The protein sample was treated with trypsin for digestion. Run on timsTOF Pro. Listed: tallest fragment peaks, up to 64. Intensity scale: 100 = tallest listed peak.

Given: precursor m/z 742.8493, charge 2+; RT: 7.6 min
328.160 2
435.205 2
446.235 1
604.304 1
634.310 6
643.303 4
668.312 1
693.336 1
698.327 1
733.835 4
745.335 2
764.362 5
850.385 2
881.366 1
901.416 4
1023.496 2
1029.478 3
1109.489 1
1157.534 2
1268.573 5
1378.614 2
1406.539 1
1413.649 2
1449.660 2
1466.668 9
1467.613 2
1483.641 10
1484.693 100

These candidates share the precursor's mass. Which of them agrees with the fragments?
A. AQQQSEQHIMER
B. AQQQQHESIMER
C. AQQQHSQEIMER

It's B: AQQQQHESIMER. How many b and y ions match? 6 for A, 9 for B and 6 for C.

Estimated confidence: 99%
Peaks accounted for: 328.16 -> b3, 435.21 -> y3, 643.30 -> y10²⁺, 698.33 -> y11-H2O²⁺, 733.84 -> p-H2O²⁺, 764.36 -> y6, 850.39 -> b7, 901.42 -> y7, 1029.48 -> y8, 1157.53 -> y9, 1268.57 -> y10-NH3, 1413.65 -> y11, 1484.69 -> p